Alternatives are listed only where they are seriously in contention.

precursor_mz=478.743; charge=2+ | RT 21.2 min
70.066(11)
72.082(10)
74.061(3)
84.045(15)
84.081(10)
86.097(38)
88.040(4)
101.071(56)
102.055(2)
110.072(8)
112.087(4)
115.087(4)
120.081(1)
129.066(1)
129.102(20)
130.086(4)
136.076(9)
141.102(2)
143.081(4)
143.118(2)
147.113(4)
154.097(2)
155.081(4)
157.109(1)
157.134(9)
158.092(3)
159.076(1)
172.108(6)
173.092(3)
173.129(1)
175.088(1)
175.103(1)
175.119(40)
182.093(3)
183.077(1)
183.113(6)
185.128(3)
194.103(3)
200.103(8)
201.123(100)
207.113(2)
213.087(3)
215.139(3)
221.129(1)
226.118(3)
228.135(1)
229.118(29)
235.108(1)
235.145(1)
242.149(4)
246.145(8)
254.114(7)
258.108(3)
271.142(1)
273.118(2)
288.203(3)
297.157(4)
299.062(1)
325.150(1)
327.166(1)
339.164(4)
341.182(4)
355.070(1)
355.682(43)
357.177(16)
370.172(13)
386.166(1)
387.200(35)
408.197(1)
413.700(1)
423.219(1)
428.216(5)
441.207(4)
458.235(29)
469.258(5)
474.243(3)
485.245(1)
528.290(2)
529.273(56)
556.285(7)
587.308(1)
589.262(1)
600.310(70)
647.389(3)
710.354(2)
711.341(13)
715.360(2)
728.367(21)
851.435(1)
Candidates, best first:
1) DLQAAAPDR [99%]
PTMs: none
Elemental formula: C39H65N13O15
Matched intensity: 77%
Cleavages seen: 6 of 8
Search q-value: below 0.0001
Assignments: {"70.066": "Imm-P", "84.045": "Imm-Q-NH3", "86.097": "Imm-L/I", "88.040": "a(1)", "101.071": "Imm-Q", "112.087": "Imm-R-NH3", "115.087": "internal AA-CO", "143.081": "internal AA", "157.109": "y(1)-H2O", "158.092": "y(1)-NH3", "172.108": "internal QA-CO", "175.119": "y(1)", "200.103": "internal QA", "201.123": "a(2)", "213.087": "internal PD", "229.118": "b(2)", "242.149": "internal LQ", "271.142": "internal QAA", "273.118": "y(2)-NH3", "339.164": "b(3)-H2O", "355.682": "y(7)-H2O++", "357.177": "b(3)", "370.172": "y(3)-NH3", "387.200": "y(3)", "428.216": "b(4)", "441.207": "y(4)-NH3", "458.235": "y(4)", "529.273": "y(5)", "600.310": "y(6)", "710.354": "y(7)-H2O", "711.341": "y(7)-NH3", "728.367": "y(7)"}

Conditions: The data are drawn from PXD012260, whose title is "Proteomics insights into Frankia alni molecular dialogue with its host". Sample organism: Frankia alni ACN14a. The sample: strain: ACN14a. Protein cleavage by trypsin. Acquisition was done on Q Exactive.